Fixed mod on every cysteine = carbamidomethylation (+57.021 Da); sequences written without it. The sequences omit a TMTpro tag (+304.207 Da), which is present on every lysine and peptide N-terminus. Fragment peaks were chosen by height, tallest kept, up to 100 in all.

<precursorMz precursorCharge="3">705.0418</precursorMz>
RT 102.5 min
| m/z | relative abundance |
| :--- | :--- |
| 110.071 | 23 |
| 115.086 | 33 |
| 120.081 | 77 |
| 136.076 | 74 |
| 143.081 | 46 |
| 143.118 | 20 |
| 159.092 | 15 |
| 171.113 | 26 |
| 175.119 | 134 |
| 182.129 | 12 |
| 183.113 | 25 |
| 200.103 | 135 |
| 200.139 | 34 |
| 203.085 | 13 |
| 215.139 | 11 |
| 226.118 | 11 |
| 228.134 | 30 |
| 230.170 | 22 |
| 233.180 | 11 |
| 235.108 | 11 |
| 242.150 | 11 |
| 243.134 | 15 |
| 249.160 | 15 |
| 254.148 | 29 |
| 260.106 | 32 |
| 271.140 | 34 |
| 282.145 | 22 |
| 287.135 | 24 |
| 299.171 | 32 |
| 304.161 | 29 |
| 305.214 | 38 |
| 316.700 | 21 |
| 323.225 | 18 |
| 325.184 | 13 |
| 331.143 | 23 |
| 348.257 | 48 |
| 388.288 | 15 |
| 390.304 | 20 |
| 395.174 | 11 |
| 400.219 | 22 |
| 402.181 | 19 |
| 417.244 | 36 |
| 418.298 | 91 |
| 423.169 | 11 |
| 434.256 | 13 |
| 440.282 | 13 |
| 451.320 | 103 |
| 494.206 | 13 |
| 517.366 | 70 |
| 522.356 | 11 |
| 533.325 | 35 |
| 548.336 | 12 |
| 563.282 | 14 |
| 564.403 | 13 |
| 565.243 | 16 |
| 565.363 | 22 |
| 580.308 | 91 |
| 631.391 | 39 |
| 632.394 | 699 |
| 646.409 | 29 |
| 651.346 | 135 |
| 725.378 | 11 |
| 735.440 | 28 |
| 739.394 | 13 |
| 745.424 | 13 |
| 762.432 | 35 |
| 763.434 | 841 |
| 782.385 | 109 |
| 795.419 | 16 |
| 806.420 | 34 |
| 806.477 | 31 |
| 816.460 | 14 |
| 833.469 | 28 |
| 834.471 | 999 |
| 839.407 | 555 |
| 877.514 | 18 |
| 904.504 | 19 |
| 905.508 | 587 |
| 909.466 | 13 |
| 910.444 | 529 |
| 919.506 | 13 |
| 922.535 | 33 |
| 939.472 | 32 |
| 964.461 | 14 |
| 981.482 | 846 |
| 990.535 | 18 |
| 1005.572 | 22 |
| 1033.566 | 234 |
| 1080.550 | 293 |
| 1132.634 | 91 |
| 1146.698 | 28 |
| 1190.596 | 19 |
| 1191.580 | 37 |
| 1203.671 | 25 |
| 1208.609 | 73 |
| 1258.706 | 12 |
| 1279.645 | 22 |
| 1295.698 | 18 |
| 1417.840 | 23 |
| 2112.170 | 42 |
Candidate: LVDMAAQVAAGMAYIER
Estimated probability: 0.99
Chemical formula: C86[13C]7H154N22[15N]2O27S2 | Calculated monoisotopic mass: 2112.1032 Da | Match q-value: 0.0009 | Taxon: Rattus norvegicus | Neutral mass: 2112.104 Da | Stretches of unproven order: none
Assignments: b5 = 834.47, y9 = 981.48, b4 = 763.43, b3 = 632.39, b6 = 905.51, y7 = 839.41, y8 = 910.44, y10 = 1080.55, b7 = 1033.57, y5 = 651.35, int AQ = 200.10, y1 = 175.12, y6 = 782.39, b1 = 418.30, y4 = 580.31, b8 = 1132.63, imm. Y = 136.08, y11 = 1208.61, b2 = 517.37, int AA = 143.08, whole tag = 305.21, y11-17 = 1191.58, y3 = 417.24, int QV-28 = 200.14, int AAQ = 271.14, int AA-28 = 115.09, int AQV = 299.17, int AGM = 260.11, a5 = 806.48, int QV = 228.13, y2 = 304.16, a4 = 735.44, int VA = 171.11, b9 = 1203.67, y2-17 = 287.14, int AAGM = 331.14, y3-17 = 400.22, y12 = 1279.65, y4-17^2 = 282.15, a7 = 1005.57, int VA-28 = 143.12, a1 = 390.30, y11-18 = 1190.60, int MAAQ = 402.18, a6 = 877.51, int IE = 243.13, b5-18 = 816.46, y4-17 = 563.28, y9-17 = 964.46, b4-18 = 745.42, int MA = 203.09, int IE-28 = 215.14, int AY = 235.11, int GMAY = 423.17, int VAA = 242.15

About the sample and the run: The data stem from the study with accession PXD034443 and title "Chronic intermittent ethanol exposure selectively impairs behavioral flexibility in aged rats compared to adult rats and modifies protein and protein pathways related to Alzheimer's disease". Organism: Rattus norvegicus. Sample details: material: hippocampus; time: aged (70 weeks old at start); tmt mix: ethanol gavage and water gavage rats; fraction: 16. Digestion: trypsin. The instrument in this experiment was Q Exactive HF.